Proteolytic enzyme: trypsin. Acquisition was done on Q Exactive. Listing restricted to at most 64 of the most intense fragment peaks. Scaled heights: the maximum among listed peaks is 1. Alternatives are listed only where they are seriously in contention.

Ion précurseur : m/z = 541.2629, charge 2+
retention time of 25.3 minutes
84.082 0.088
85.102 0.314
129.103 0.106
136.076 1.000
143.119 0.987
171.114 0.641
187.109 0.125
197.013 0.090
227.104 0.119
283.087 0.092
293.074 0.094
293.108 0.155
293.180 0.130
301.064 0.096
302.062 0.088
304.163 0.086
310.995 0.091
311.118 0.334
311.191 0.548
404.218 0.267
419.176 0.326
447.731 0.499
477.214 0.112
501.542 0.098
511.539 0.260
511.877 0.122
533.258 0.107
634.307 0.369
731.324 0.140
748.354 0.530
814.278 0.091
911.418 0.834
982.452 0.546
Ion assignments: 84.082 [imm(K-NH3)]; 129.103 [y1-H2O+]; 136.076 [imm(Y)]; 143.119 [a2+]; 171.114 [b2+]; 404.218 [y4+]; 533.258 [y5+]; 634.307 [y6+]; 731.324 [y7-NH3+]; 748.354 [y7+]; 911.418 [y8+]; 982.452 [y9+]
Potential peptides:
#1 VAYNTEAGEK - high
Chemical formula: C46H72N12O18 | Monoisotopic mass: 1080.5088 Da | Backbone bonds with an ion: 6 of 9 | Measured neutral mass: 1080.511 Da